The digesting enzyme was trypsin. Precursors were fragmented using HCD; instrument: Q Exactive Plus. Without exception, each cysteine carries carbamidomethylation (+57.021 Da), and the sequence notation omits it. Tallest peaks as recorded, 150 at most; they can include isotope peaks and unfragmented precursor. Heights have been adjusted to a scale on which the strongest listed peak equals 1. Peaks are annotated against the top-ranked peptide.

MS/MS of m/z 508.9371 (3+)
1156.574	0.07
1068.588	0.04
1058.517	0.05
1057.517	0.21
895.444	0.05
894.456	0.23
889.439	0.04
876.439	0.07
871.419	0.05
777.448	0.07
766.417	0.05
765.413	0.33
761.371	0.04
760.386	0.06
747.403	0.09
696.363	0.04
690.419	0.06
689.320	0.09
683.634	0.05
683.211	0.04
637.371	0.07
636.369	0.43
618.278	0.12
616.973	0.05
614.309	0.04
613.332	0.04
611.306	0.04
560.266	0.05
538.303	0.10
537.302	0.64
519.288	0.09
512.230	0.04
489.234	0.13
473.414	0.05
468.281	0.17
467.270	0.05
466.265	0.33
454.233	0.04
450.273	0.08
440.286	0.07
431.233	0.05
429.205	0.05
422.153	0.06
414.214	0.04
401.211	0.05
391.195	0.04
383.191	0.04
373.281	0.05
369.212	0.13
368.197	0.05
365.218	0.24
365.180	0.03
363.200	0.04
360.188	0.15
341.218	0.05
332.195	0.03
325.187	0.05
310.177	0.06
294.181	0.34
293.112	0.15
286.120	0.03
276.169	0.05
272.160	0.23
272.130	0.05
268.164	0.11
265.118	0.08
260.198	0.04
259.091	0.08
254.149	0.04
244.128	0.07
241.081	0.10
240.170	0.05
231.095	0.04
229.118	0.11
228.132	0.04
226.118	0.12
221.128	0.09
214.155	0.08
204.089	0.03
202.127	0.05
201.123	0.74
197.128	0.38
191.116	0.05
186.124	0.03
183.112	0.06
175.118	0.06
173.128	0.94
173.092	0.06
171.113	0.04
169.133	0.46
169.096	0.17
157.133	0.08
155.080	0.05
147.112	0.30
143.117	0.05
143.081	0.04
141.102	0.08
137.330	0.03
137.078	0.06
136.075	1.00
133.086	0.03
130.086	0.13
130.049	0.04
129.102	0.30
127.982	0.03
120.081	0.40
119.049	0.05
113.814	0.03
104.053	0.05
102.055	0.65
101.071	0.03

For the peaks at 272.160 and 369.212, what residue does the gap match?
It works out to 97.052, which fits proline (P) (residue mass 97.053).

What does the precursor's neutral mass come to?
1523.789 Da. Working: subtract the proton mass 1.00728 from the m/z, then multiply by 3.

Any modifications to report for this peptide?
No, none to report.

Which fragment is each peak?
147.112,y1 +K
294.181,y2 +F
365.218,y3 +A
183.112,y3++
466.265,y4 +T
537.302,y5 +A
636.369,y6 +V
765.413,y7 +E
894.456,y8 +E
1057.517,y9 +Y
201.123,b2 +SL
272.160,b3 +A
369.212,b4 +P
468.281,b5 +V
760.386,b7 +YE
129.102,y1-H2O
130.086,y1-NH3
276.169,y2-H2O
519.288,y5-H2O
310.177,y6-NH3++
747.403,y7-H2O
876.439,y8-H2O
254.149,b3-H2O
450.273,b5-H2O
613.332,b6-H2O
871.419,b8-H2O
173.128,a2
341.218,a4
440.286,a5
141.102,int(AP-CO)
143.117,int(VA-CO)
155.080,int(AT-H2O)
169.096,int(AP)
169.133,int(PV-CO)
171.113,int(VA)
173.092,int(AT)
197.128,int(PV)
226.118,int(ATA-H2O)
229.118,int(EV)
231.095,int(EE-CO)
241.081,int(EE-H2O)
244.128,int(ATA)
259.091,int(EE)
265.118,int(YE-CO)
268.164,int(APV)
293.112,int(YE)
360.188,int(PVY)
391.195,int(ATAF)
422.153,int(YEE)
489.234,int(PVYE)
618.278,int(PVYEE)
102.055,Imm-E
120.081,Imm-F
136.075,Imm-Y
137.078,Imm-Y isotope
202.127,b2 isotope
467.270,y4 isotope
538.303,y5 isotope
637.371,y6 isotope
766.417,y7 isotope
1058.517,y9 isotope

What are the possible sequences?
1) SLAPVYEEVATAFK - very strong

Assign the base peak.
For m/z 136.075, the assignment is Imm-Y: the immonium ion of tyrosine.